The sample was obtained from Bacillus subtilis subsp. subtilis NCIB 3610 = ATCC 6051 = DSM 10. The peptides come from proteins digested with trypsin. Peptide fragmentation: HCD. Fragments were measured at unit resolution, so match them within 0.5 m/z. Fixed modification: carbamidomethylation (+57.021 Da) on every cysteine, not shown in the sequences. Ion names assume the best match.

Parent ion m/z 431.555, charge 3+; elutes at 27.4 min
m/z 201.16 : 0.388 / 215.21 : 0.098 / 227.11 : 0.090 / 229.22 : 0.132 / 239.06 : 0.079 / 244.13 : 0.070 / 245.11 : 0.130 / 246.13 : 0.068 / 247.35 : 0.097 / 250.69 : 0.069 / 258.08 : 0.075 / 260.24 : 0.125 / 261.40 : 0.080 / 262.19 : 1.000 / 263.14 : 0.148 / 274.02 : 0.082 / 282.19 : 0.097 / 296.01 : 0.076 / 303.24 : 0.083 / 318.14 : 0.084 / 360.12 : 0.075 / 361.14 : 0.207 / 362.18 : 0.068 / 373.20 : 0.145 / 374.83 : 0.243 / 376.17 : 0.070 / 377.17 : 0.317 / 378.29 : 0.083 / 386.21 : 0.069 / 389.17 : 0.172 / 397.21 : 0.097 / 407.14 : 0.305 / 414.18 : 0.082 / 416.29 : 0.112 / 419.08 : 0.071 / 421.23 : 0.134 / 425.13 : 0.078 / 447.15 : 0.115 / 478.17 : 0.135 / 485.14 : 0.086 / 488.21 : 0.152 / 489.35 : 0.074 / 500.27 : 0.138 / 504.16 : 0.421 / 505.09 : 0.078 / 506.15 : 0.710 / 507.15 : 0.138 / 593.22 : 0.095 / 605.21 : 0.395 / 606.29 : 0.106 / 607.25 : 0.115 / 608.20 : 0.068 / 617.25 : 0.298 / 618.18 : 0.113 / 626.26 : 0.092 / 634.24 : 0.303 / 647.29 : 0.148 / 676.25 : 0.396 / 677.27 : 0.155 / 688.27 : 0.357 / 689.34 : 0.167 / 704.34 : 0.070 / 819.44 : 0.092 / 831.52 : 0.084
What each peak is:
mz,ion
262.19,y2
377.17,y3
506.15,y4
605.21,y5
303.24,y5^2
676.25,y6
407.14,b3
504.16,b4
617.25,b5
688.27,b6
244.13,y2-H2O
360.12,y3-NH3
378.29,y3+i
505.09,b4+i
507.15,y4+i
606.29,y5+i
618.18,b5+i
677.27,y6+i
689.34,b6+i
First choice: KYDPLAVEDSR
Est. probability: 99%
Mods: none
Chemical formula: C56H89N15O20
Monoisotopic mass: 1291.6408 Da
Intensity explained: 50%
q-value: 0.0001
Source protein: Polyamine aminopropyltransferase (speE, P70998)
Protein positions: 237-247
Observed mass: 1291.643 Da